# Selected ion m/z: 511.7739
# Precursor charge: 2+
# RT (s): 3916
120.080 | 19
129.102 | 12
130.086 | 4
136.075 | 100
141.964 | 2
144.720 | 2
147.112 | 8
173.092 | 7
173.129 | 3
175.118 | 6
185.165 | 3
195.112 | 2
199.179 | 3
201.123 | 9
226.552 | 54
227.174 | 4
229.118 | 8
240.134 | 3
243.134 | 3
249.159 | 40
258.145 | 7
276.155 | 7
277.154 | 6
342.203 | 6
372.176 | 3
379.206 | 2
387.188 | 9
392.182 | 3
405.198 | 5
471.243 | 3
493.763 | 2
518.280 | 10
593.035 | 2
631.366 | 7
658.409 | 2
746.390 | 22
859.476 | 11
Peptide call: YLDILEEK (very strong)
Formula: C47H75N9O16; Theoretical neutral mass: 1021.5332 Da; Precursor error: +0.1 ppm
Interpreted peaks: 136.075 imm Y | 249.159 a2+ | 746.390 y6+ | 129.102 y1-H2O+ | 859.476 y7+ | 518.280 y4+ | 387.188 y3-H2O+ | 201.123 int. LD-CO | 229.118 int. LD | 147.112 y1+ | 258.145 y2-H2O+ | 276.155 y2+ | 631.366 y5+ | 277.154 b2+ | 342.203 int. LDI | 405.198 y3+ | 130.086 y1-NH3+ | 227.174 int. IL | 471.243 int. DILE | 243.134 int. LE | 392.182 b3+ | 199.179 int. IL-CO | 372.176 int. LEE

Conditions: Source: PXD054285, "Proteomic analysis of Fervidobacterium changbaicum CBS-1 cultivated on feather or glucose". Sample species: Fervidobacterium changbaicum. The sample: strain: CBS-1; genome: CP026721. Protein digestion was performed with trypsin. For these measurements the instrument was Orbitrap Exploris 480.